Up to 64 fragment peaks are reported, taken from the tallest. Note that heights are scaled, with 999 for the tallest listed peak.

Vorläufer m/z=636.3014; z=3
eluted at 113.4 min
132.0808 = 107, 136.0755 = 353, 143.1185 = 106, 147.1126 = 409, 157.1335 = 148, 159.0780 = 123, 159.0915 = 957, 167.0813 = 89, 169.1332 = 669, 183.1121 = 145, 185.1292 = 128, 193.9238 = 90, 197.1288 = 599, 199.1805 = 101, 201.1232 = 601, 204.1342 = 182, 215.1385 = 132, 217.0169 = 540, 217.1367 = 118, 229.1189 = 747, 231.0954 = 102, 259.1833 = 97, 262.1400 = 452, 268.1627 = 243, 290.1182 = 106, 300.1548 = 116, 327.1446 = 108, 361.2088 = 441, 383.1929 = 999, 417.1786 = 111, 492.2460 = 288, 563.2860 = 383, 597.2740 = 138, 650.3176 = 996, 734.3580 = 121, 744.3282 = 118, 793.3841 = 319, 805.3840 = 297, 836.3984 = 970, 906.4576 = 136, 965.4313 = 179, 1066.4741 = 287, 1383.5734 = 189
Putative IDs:
1. LDVPVADMTEWSAMVDK, 99%
Modified residues: none
Formula: C83H131N19O28S2
Monoisotopic mass: 1905.8852 Da
Precursor mass error: -1.5 ppm
Intensity explained: 71%
Bond coverage: 11 of 16
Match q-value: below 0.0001
Source protein: CTP synthase (pyrG, Q8DWG1)
Residues: 267-283
Organism: Streptococcus mutans
Measured neutral mass: 1905.882 Da
Order taken from the database: L1-D2, V3-V5, A6-M8
Fragment matches:
- 147.1126: y1+
- 262.1400: y2+
- 361.2088: y3+
- 492.2460: y4+
- 563.2860: y5+
- 650.3176: y6+
- 836.3984: y7+
- 965.4313: y8+
- 1066.4741: y9+
- 1383.5734: y12+
- 229.1189: b2+
- 201.1232: a2+
- 159.0780: int(SA)
- 169.1332: int(VP-CO)
- 197.1288: int(VP)
- 231.0954: int(TE)
- 290.1182: int(SAM)
- 383.1929: int(PVAD)
- 417.1786: int(TEW)
- 159.0915: imm. W

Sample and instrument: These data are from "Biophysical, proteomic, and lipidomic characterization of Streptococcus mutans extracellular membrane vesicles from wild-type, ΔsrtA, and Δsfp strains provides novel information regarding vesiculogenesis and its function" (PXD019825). Sample organism: Streptococcus mutans serotype C. Conditions of this sample: material: cytoplasmic membrane; medium: Terleckyj defined medium; genotype: srtA deletion. Proteins were subjected to digestion with trypsin. Mass spectrometer: Q Exactive HF.